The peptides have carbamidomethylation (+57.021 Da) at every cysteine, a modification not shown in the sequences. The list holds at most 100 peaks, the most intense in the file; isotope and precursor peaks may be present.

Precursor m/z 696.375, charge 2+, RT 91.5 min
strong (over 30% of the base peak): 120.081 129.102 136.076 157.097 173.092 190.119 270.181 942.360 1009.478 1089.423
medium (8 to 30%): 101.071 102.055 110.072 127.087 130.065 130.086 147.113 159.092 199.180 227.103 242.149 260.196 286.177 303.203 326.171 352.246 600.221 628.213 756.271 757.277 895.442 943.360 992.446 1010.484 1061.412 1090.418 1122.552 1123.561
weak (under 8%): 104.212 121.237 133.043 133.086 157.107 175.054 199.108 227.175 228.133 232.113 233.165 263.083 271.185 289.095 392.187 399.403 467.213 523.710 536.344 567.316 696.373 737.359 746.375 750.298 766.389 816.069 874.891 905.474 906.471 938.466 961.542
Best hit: (+43.01)-LLLNEDDYLIK (99%)
Mods: carbamylation on the N-terminus
Chemical formula: C63H102N14O21
Calculated mass: 1390.7344 Da
Intensity explained: 39%
Backbone bonds with an ion: 8 of 10
From protein: Enhancer of polycomb homolog 2 (EPC2, Q52LR7)
Protein positions: 162-172
Species: Homo sapiens
Measured neutral mass: 1390.735 Da
Peaks accounted for: immonium E = 102.055, a1 = 129.102, y1-NH3 = 130.086, immonium Y = 136.076, y1 = 147.113, b1 = 157.097, y2 = 260.196, b2 = 270.181, b2 isotope = 271.185, y4 = 536.344, precursor++ = 696.373, y6 = 766.389, y7 = 895.442, y8-NH3 = 992.446, y8 = 1009.478, y8 isotope = 1010.484, y9 = 1122.552, y9 isotope = 1123.561

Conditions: The sample analysed here came from Homo sapiens. The sample: strain: U2OS; treatment: hydroxyurea; time: 2 h; extract: His10-SUMO-2 conjugate purification (denaturing). The digesting enzyme was trypsin. Fragmentation type: HCD.